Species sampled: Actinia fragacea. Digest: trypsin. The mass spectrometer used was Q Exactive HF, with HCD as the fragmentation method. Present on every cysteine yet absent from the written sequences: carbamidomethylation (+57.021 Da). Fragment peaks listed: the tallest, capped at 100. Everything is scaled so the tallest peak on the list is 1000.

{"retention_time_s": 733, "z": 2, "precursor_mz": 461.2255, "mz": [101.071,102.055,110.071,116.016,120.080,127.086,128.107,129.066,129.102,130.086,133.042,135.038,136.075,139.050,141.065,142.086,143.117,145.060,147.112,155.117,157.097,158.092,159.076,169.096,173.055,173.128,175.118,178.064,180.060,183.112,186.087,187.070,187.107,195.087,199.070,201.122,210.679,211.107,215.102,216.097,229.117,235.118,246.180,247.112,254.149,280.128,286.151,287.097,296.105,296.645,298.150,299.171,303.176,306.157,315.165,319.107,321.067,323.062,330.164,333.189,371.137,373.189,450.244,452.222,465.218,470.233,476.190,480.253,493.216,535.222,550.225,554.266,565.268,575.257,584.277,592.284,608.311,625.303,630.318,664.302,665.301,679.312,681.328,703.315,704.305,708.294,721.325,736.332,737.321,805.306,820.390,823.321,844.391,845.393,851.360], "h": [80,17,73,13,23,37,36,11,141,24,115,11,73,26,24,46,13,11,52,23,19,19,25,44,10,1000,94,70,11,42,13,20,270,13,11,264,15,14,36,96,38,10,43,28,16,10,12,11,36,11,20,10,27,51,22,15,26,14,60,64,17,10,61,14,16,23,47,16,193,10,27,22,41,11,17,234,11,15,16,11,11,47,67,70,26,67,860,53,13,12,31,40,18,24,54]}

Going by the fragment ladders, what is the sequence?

Neutral precursor mass: 920.436 Da, from m/z 461.2255 at charge 2+.

y series, reading in from the C-terminus, initial value water plus a proton (19.018):
y1 175.118: +156.100 = R
y3 333.189: +158.071 = tentatively A + S, or G + T, order unknown
y4 493.216: +160.027 = C(+57.02)
y5 592.284: +99.068 = V
y6 721.325: +129.041 = E
y7 820.390: +99.065 = V
Final y -> MH+: 101.05 = T

Starting from a proton (1.007), the b series reads from the N-terminus:
b2 201.122: +200.115 = tentatively L/I + S, or T + V, order unknown
b3 330.164: +129.042 = E

Result: TVEVC{158.071}R, incomplete where a mass is shown.

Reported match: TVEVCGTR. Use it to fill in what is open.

158.071 Da is GT, whose residues add up to 158.069.
Whole peptide: calculated 920.439 Da, measured 920.436.

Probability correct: 99%
Fragment annotation:
- immonium E, 102.055
- immonium C(cam), 133.042
- internal GT-18, 141.065
- y1-17, 158.092
- internal GT, 159.076
- a2, 173.128
- y1, 175.118
- b2-18, 183.112
- b2, 201.122
- internal VE-18, 211.107
- internal VE, 229.117
- y4^2, 247.112
- y5^2, 296.645
- internal CGT, 319.107
- b3, 330.164
- y3, 333.189
- precursor-18^2, 452.222
- y4-17, 476.190
- y4, 493.216
- y5-17, 575.257
- y5, 592.284
- y6-18, 703.315
- y6-17, 704.305
- y6, 721.325
- y7, 820.390